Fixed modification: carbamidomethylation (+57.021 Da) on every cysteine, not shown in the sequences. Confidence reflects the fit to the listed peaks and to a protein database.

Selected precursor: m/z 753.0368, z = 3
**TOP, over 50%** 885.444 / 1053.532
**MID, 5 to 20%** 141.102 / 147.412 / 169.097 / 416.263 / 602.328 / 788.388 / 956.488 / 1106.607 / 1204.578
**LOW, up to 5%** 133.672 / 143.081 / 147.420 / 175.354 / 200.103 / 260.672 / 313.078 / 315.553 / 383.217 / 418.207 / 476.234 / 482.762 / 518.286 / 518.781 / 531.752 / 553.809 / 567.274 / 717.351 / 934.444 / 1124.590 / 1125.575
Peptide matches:
- KKES[+79.9663]PAAAAQAAPAPADADGALR (confidence 90%)
PTMs: phosphorylation on S4; Molecular formula: C92H154N29O35P; Calculated mass: 2256.0900 Da; Matched intensity: 89%; From protein: Cyclin-T-like (LOC113504303, A0A7E5WQB7); Residues: 696-718; Species: Trichoplusia ni; Precursor neutral mass: 2256.089 Da; Residues whose order the peaks leave open: K1-A9, A18-D19, G20-R23
Fragment ions:
PA-CO internal	141.102
AA internal	143.081
PA internal	169.097
AQ internal	200.103
b8-H3PO4++	383.217
y4+	416.263
b10-H3PO4++	482.762
b11-H3PO4++	518.286
b10++	531.752
b12-H3PO4++	553.809
b11++	567.274
y6+	602.328
y7+	717.351
y8+	788.388
y9+	885.444
b9+	934.444
y10+	956.488
y11+	1053.532
b12-H3PO4+	1106.607
y12+	1124.590
b12+	1204.578

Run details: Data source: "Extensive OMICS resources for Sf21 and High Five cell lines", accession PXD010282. Species in the dataset: Spodoptera frugiperda and Trichoplusia ni. Sample conditions: strain: High Five; material: cells; extract: tryptic peptides, high pH reversed-phase prefractionated; method: MaxQuant Andromeda peak list, HCD FTMS. Peptides were generated by digestion with trypsin. Fragments with a clear isotope pattern were recalculated as singly charged ions.